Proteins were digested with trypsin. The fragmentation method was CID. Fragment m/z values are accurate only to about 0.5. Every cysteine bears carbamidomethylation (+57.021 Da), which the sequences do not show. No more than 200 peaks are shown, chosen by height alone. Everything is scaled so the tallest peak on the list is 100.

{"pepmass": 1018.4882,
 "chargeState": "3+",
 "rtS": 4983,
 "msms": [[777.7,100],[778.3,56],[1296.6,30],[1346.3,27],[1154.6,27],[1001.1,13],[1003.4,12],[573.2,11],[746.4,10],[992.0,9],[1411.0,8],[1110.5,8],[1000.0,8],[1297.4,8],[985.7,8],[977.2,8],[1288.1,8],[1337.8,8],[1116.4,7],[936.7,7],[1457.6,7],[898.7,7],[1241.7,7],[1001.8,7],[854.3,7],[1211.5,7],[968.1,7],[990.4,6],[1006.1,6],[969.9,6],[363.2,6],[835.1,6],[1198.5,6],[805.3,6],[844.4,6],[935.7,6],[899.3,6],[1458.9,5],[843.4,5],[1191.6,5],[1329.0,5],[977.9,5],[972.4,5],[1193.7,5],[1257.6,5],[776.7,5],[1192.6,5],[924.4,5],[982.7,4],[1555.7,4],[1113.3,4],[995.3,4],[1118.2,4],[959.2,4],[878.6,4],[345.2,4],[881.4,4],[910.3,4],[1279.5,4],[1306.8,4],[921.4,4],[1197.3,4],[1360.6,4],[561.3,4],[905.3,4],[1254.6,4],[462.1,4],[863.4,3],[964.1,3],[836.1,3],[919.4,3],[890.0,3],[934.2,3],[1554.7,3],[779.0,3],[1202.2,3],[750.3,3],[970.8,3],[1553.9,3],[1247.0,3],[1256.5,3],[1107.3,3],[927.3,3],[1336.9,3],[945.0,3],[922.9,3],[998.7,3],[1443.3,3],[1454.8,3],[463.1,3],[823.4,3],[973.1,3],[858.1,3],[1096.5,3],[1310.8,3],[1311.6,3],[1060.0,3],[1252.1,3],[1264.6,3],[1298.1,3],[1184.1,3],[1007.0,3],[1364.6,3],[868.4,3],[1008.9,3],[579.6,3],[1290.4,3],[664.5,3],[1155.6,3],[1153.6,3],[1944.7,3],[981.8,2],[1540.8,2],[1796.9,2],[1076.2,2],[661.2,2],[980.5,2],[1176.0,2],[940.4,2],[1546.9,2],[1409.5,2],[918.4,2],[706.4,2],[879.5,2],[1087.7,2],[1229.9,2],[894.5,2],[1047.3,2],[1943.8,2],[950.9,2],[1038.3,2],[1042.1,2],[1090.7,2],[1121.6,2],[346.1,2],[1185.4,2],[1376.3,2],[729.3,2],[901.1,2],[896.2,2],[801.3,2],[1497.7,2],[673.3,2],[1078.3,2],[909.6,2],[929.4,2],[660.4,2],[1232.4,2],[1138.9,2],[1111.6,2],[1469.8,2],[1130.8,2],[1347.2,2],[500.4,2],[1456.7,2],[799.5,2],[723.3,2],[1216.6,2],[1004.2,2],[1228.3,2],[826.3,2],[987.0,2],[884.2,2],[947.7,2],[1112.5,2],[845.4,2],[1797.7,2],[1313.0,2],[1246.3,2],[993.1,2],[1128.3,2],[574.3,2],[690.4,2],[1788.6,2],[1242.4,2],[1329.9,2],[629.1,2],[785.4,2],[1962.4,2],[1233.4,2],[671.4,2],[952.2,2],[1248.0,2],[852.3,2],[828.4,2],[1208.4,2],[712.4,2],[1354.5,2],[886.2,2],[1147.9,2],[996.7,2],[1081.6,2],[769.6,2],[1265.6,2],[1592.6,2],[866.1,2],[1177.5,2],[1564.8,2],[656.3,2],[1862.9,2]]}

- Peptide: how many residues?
  Peptide length = 29 residues.

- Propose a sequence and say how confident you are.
  VFVGGISYGTDDQSLADAFSNYGQVVESK
Confidence: very strong

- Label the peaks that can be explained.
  {"363.2": "y3+", "561.3": "y5+", "573.2": "b6+", "574.3": "b6+ isotope", "660.4": "b7+", "746.4": "y7+", "823.4": "b8+", "1096.5": "b11+", "1110.5": "y10+", "1111.6": "y10+ isotope", "1154.6": "b22++", "1211.5": "b12+", "1257.6": "y11+", "1296.6": "b25++", "1346.3": "b26++", "1411.0": "b27++", "1796.9": "b18+", "1943.8": "b19+", "1944.7": "b19+ isotope"}

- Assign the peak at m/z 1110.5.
  m/z 1110.5 = y10+; the last 10 residues (SNYGQVVESK), charge 1+.

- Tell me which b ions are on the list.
  b6, b7, b8, b11, b12, b18, b19, b22, b25, b26 and b27.